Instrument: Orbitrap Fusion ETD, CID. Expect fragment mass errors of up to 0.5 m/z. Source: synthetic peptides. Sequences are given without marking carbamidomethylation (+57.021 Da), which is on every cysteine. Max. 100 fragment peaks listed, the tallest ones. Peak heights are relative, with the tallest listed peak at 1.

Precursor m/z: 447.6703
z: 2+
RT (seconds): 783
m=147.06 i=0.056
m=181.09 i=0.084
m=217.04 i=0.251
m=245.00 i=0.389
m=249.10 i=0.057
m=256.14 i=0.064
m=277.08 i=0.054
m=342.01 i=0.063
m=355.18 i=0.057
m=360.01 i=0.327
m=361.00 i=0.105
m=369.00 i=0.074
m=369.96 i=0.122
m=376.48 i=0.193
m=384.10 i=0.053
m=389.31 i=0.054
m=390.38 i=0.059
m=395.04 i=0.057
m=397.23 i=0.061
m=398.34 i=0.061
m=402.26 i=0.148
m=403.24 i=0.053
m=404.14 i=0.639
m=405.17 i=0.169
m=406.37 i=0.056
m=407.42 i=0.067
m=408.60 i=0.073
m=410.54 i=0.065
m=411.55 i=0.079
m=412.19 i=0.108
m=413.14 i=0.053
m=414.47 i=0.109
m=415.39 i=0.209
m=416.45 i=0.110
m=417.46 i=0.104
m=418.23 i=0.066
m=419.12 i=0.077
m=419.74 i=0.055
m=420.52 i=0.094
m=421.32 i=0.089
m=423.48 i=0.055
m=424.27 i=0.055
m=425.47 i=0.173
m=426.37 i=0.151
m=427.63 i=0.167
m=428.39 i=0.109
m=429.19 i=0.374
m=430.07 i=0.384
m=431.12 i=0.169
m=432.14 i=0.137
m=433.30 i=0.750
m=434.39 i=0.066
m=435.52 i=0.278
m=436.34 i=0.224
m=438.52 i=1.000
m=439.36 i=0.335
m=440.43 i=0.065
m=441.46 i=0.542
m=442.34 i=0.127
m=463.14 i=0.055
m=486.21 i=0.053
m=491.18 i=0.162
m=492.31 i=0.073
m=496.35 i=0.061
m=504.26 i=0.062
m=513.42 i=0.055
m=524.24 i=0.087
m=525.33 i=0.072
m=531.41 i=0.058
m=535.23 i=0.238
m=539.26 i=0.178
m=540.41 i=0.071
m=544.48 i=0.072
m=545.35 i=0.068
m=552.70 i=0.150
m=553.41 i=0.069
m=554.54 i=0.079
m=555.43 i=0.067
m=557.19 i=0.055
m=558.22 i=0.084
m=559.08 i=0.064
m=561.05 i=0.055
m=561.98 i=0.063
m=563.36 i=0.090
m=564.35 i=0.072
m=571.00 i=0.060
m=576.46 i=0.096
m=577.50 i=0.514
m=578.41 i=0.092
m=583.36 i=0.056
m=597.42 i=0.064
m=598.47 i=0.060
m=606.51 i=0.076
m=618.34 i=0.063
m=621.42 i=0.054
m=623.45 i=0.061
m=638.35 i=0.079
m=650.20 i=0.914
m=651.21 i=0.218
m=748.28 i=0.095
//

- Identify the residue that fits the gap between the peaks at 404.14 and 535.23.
  The spacing of 131.09 matches methionine (M), whose residue mass is 131.04.

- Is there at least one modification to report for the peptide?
  Modifications to report: none.

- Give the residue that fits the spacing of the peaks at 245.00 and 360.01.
  A residue mass of 115.03, that of aspartate (D), matches the observed gap of 115.01.

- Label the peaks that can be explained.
  147.06 y1 +K | 404.14 y3 +PC | 535.23 y4 +M | 650.20 y5 +D | 245.00 b2 +DE | 360.01 b3 +D | 491.18 b4 +M | 748.28 b6 +PC | 342.01 b3-H2O | 217.04 a2 | 438.52 p-H2O 2+ | 361.00 b3 iso1 | 405.17 y3 iso1 | 651.21 y5 iso1

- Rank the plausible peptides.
  DEDMPCK
Confidence: very high
Competing matches: none

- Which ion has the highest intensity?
  The signal at m/z 438.52 is annotated p-H2O 2+: the whole peptide after loss of water.

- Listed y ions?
  y1, y3, y4 and y5.

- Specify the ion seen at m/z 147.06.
  The ion y1 gives the peak at m/z 147.06; it corresponds to the last residue (K), charge 1+.